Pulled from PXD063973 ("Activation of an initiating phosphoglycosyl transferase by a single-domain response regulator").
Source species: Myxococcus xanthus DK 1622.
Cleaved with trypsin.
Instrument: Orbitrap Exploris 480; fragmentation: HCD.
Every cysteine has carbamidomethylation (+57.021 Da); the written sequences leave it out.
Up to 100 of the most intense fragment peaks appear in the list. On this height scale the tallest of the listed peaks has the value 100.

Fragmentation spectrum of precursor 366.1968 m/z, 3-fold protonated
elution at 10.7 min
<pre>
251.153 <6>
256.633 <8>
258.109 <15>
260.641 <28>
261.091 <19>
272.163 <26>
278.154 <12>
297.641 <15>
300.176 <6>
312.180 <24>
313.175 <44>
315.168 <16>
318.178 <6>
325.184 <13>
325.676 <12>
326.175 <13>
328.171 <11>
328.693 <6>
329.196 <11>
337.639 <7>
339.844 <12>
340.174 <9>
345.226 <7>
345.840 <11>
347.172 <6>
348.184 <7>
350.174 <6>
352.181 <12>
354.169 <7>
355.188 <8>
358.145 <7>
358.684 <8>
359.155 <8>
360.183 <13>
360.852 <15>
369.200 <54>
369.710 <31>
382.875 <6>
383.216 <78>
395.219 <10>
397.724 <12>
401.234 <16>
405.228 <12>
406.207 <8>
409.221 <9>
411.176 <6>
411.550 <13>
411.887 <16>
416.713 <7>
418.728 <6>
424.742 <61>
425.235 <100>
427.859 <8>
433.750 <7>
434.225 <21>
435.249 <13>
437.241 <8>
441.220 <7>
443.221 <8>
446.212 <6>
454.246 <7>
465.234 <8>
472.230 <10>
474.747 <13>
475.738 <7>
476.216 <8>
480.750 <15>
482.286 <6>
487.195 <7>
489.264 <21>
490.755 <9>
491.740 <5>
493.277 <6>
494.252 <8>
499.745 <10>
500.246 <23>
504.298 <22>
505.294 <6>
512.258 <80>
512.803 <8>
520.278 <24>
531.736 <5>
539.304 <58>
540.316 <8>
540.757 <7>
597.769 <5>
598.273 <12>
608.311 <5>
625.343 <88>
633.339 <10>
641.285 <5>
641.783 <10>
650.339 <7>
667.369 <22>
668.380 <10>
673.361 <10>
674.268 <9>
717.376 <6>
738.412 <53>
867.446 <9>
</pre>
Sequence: TEQIIEHAR, probability 0.98
Molecular formula: C46H77N15O16
Precursor error: +1.2 ppm
Explained intensity: 32%
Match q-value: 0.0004
Ion assignments: y7-NH3^2 (425.235) | y5 (625.343) | y4 (512.258) | y3 (383.216) | y7-H2O^2 (424.742) | y5^2 (313.175) | y8-H2O^2 (489.264) | y4-H2O (494.252) | y4^2 (256.633) | b3 (359.155) | y7^2 (433.750) | internal-IIEH (493.277) | y5-NH3 (608.311)
Looks chimeric with: RGNHEVMVR, 3+, precursor 366.53. Ions: b3 (328.171) | y3 (405.228) | b4 (465.234) | y4 (504.298) | y5 (633.339)